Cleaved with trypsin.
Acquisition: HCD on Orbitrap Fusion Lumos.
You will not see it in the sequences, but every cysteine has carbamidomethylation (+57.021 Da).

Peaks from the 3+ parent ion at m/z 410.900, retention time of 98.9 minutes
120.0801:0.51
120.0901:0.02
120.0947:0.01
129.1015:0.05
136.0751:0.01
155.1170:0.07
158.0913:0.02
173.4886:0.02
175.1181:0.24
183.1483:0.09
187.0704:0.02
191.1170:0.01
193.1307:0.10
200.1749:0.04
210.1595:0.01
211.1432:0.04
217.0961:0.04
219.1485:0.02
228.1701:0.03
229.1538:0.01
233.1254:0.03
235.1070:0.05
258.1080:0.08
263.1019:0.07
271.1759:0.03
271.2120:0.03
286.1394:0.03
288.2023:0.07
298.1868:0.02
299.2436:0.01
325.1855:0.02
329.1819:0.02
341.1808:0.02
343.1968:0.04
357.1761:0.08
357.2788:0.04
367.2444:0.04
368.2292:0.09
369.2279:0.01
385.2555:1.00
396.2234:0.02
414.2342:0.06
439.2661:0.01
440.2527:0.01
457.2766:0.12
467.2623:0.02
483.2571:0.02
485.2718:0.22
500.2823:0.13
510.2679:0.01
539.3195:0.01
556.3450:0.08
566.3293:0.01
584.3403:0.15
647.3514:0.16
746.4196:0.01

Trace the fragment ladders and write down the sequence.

For the precursor at m/z 410.900 in charge state 3+, the neutral mass is 1229.678 Da.

For the y series, read from the C-terminus and start from water plus a proton (19.018):
y1 175.1181: +156.1003 = R
y2 288.2023: +113.0842 = L/I
y3 385.2555: +97.0532 = P
y4 500.2823: +115.0268 = D
y5 647.3514: +147.0691 = F
y6 746.4196: +99.0682 = V
Step from the final y ion to the whole peptide (MH+): 484.27 = an unresolved gap

b series, N-terminal end first, starting from the mass of a proton (1.007):
b2 228.1701: +227.1628 = a gap that could be K + V
b3 343.1968: +115.0267 = D
b4 414.2342: +71.0374 = A
b5 485.2718: +71.0376 = A
b6 584.3403: +99.0685 = V

What the steps support is [gap 227.1628]DAAVFDPLR; they leave the rest open. L = Leu or Ile.

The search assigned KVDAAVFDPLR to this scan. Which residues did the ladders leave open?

227.1628: KV, 227.163 by calculation
Total: 1229.677 Da calculated, 1229.678 Da from the precursor.

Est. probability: 99%
Annotation: [(120.0801, "immonium F"), (158.0913, "y1-NH3"), (175.1181, "y1"), (187.0704, "int. DA"), (193.1307, "y3²⁺"), (200.1749, "a2"), (210.1595, "b2-H2O"), (211.1432, "b2-NH3"), (228.1701, "b2"), (235.1070, "int. FD-CO"), (258.1080, "int. DAA"), (263.1019, "int. FD"), (271.1759, "y2-NH3"), (286.1394, "int. VDA"), (288.2023, "y2"), (325.1855, "b3-H2O"), (343.1968, "b3"), (357.1761, "int. VDAA"), (367.2444, "y3-H2O"), (368.2292, "y3-NH3"), (385.2555, "y3"), (396.2234, "b4-H2O"), (414.2342, "b4"), (457.2766, "a5"), (467.2623, "b5-H2O"), (483.2571, "y4-NH3"), (485.2718, "b5"), (500.2823, "y4"), (556.3450, "a6"), (566.3293, "b6-H2O"), (584.3403, "b6"), (647.3514, "y5"), (746.4196, "y6")]